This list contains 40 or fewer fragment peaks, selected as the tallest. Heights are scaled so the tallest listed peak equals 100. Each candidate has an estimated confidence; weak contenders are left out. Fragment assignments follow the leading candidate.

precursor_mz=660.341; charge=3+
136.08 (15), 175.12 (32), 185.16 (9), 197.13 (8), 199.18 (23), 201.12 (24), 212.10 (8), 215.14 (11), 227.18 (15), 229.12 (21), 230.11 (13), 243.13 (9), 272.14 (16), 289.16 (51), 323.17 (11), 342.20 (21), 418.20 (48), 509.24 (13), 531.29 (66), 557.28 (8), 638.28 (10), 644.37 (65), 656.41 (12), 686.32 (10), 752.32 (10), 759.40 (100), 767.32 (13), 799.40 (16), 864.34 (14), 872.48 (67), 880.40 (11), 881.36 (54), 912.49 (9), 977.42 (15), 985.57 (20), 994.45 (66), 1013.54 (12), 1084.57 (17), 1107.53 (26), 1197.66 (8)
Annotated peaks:
y1 +R 175.12
y2 +N 289.16
y3 +E 418.20
y4 +L 531.29
y5 +L 644.37
y6 +D 759.40
y7 +L 872.48
y8 +L 985.57
b2 +NP 212.10
b7 752.32
b8 +E 881.36
b9 +L 994.45
b10 +L 1107.53
y2-NH3 272.14
b8-NH3 864.34
b9-NH3 977.42
internal LL-CO 199.18
internal LD-CO 201.12
internal EL-CO 215.14
internal LL 227.18
internal LD 229.12
internal EL 243.13
internal PPQ 323.17
internal LLD 342.20
internal PPQGE 509.24
internal PPQGEE 638.28
Potential peptides: {"NPPQGEEELLLDLLENR": 0.99}
Modifications: none
Cleavages seen: 11 of 16
Taxon: Aliivibrio salmonicida
Order not shown by the fragments: N1-P2, P3-E7

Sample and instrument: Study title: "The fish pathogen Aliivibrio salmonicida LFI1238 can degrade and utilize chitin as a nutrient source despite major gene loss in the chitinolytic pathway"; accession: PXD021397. Sample origin: Aliivibrio salmonicida LFI1238. Recorded for this sample: strain: LFI1238; medium: minimal medium with 1% beta-chitin as sole carbon source; time: mid-exponential phase. The protease here was trypsin. The peptide ions were fragmented by HCD; the mass spectrometer was Q Exactive.